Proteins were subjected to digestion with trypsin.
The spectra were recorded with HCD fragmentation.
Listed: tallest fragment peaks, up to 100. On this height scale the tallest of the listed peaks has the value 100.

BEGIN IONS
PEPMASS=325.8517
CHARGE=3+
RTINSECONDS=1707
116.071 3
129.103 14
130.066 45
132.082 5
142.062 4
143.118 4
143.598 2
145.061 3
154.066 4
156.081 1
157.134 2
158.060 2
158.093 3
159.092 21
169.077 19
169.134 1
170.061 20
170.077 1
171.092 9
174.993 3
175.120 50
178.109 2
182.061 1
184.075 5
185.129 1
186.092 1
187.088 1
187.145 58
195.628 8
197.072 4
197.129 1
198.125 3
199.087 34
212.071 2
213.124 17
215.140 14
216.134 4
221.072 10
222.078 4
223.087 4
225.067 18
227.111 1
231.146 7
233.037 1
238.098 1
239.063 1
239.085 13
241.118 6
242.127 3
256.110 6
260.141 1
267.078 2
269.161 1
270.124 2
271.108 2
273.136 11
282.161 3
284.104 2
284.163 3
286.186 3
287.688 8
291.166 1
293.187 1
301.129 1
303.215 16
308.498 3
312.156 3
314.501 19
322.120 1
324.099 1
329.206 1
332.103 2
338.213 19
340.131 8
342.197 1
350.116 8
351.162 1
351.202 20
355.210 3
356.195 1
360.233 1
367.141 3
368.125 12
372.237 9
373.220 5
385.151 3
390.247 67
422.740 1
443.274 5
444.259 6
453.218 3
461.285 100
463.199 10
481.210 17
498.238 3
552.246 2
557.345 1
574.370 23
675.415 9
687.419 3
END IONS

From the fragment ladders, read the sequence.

Precursor at m/z 325.8517 and 3+, hence neutral mass 974.533 Da.

y series, reading in from the C-terminus, initial value water plus a proton (19.018):
y1 175.120: +156.102 = R
y2 303.215: +128.095 = K
y3 390.247: +87.032 = S
y4 461.285: +71.038 = A
y5 574.370: +113.085 = L/I
y6 675.415: +101.045 = T
Taking the last y ion from MH+ leaves 300.13 = possibly H + Y, or N + W

Together the steps give {300.13}TLASKR, with each open stretch written as its mass. L is written for L/I.

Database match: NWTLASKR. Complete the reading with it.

Gap 300.13 -> NW (300.122)
Calculated mass 974.530 Da; observed 974.533 Da.

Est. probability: 99%
Explained peaks: y2-NH3^2 = 143.60, int(LA-CO) = 157.13, y1-NH3 = 158.09, imm(W) = 159.09, y1 = 175.12, int(LA) = 185.13, int(TL-CO) = 187.15, y3^2 = 195.63, int(TL-H2O) = 197.13, int(SK-H2O) = 198.13, int(TL) = 215.14, int(SK) = 216.13, y4^2 = 231.15, a2 = 273.14, b2-NH3 = 284.10, y2-NH3 = 286.19, y5^2 = 287.69, b2 = 301.13, y2 = 303.22, y6-H2O^2 = 329.21, y6^2 = 338.21, y3-H2O = 372.24, y3-NH3 = 373.22, b3-NH3 = 385.15, y3 = 390.25, y7-NH3^2 = 422.74, y4-H2O = 443.27, y4-NH3 = 444.26, y4 = 461.29, b4-NH3 = 498.24, y5-NH3 = 557.35, y5 = 574.37, y6 = 675.42